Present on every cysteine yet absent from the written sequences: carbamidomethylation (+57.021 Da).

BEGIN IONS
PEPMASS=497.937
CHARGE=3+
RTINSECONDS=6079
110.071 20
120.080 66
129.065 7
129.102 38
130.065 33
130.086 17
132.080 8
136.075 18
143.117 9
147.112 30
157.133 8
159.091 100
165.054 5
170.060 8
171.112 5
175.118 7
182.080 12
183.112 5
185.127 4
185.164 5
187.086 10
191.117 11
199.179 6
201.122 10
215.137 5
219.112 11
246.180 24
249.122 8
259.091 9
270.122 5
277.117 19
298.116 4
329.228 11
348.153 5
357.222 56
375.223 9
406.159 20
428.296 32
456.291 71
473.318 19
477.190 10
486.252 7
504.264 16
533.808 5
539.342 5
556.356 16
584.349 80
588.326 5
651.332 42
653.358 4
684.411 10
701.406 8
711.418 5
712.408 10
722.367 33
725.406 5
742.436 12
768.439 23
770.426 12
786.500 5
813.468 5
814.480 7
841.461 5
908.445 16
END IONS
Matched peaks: [(147.11, "y1"), (246.18, "y2"), (375.22, "y3"), (504.26, "y4"), (651.33, "y5"), (722.37, "y6"), (908.45, "y7"), (357.22, "b3"), (456.29, "b4"), (584.35, "b5"), (770.43, "b6"), (841.46, "b7"), (129.10, "y1-H2O"), (130.09, "y1-NH3"), (486.25, "y4-H2O"), (329.23, "a3"), (428.30, "a4"), (556.36, "a5"), (742.44, "a6"), (813.47, "a7"), (183.11, "int SL-H2O"), (191.12, "int AF-CO"), (201.12, "int SL"), (219.11, "int AF"), (249.12, "int FE-CO"), (259.09, "int EE"), (277.12, "int FE"), (348.15, "int AFE"), (406.16, "int FEE"), (120.08, "immonium F"), (159.09, "immonium W")]
ID: RSLVQWAFEEVK - 0.99
Mods: none | Elemental formula: C69H106N18O19 | Monoisotopic mass: 1490.7882 Da | Share of listed intensity explained: 72% | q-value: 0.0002 | Measured neutral mass: 1490.789 Da

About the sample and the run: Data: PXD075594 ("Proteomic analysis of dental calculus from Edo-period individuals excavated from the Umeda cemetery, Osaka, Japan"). Protein cleavage by trypsin. Acquisition details: instrument Q Exactive Plus, fragmentation HCD.